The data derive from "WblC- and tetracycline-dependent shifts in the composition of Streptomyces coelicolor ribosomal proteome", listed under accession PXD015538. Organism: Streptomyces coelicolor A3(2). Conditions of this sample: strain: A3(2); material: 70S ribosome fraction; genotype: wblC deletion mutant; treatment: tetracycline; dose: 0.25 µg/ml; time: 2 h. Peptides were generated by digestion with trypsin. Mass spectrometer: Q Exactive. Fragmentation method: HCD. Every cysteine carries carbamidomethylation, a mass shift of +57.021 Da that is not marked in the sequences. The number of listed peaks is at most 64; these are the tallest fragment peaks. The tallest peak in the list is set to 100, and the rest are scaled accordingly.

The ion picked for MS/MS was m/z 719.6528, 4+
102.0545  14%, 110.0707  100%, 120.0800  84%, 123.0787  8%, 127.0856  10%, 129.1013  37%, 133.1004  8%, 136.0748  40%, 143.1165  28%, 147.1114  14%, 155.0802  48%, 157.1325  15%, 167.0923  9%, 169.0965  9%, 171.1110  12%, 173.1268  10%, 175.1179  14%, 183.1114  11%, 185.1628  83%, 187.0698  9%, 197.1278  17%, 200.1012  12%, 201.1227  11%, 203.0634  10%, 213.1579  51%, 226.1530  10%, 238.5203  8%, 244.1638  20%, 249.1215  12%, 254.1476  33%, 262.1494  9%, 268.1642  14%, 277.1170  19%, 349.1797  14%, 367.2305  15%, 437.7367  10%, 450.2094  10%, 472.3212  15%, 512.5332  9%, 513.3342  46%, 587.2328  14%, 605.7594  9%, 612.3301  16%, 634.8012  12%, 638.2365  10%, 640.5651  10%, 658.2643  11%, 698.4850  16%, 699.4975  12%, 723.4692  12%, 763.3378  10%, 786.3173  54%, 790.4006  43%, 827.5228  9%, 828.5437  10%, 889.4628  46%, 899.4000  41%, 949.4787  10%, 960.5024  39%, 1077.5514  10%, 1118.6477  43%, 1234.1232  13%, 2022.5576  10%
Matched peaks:
- 175.12: y1+ +R
- 472.32: y4+ +LAL
- 698.49: y6+ +LL
- 827.52: y7+ +E
- 1118.65: y10+ +PGH
- 197.13: b2+ +VP
- 254.15: b3+ +G
- 949.48: b10-H2O+
- 226.15: a3+
- 268.16: LPG internal
- 367.23: PGVL internal
- 102.05: imm. E
- 110.07: imm. H
- 136.07: imm. Y
Candidates, best first:
#1 VPGVLYGHGSDPLHLTLPGHELLLALR picked at isotope +1 [high]
Mods: none | Theoretical neutral mass: 2873.5916 Da | Intensity explained: 26% | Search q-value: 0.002 | Source protein: Large ribosomal subunit protein bL25 (rplY, Q9K3T9) | Position in protein: 28-54 | Protein's organism: Streptomyces coelicolor | Observed mass: 2874.582 Da (M+1 peak)